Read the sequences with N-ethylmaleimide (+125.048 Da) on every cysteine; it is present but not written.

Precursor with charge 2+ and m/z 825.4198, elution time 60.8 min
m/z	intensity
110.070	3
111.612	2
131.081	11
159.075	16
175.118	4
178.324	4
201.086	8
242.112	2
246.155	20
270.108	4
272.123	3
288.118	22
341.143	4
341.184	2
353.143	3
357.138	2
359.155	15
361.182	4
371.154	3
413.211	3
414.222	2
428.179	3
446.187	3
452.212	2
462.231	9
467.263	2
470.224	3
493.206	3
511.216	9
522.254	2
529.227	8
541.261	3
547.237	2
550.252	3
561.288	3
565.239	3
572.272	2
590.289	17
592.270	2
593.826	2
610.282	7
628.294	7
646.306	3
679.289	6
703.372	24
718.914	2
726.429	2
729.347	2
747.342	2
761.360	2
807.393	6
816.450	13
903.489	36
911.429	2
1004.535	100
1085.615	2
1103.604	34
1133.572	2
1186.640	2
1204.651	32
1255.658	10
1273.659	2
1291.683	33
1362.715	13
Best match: SAEASTVTSLLQTDAR, 0.99
Calculated monoisotopic mass: 1648.8268 Da; Precursor error: -1.1 ppm; Explained intensity: 81%; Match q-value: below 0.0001; Neutral mass: 1648.825 Da; Termini: one end was not made by the enzyme; Residues the ladder does not order: S1-A2
Peak labels:
y1+: 175.118
y2+: 246.155
y3+: 361.182
y4+: 462.231
y5+: 590.289
y6+: 703.372
y7+: 816.450
y8+: 903.489
y9+: 1004.535
y10+: 1103.604
y11+: 1204.651
y12+: 1291.683
y13+: 1362.715
b2+: 159.075
b3+: 288.118
b4+: 359.155
b5+: 446.187
b6+: 547.237
b7+: 646.306
y5-H2O+: 572.272
y11-H2O+: 1186.640
y11-H2O++: 593.826
b3-H2O+: 270.108
b4-H2O+: 341.143
b5-H2O+: 428.179
b6-H2O+: 529.227
b7-H2O+: 628.294
b8-H2O+: 729.347
a2+: 131.081
int(AE): 201.086
int(AEA): 272.123

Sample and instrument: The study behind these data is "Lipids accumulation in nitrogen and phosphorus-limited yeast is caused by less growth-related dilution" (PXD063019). The study covers Yarrowia lipolytica and Rhodotorula toruloides. Recorded for this sample: strain: IFO0880; material: cells; method: label-free data-dependent acquisition, Orbitrap Fusion Lumos. Cleavage enzyme: trypsin. The fragments were produced by HCD.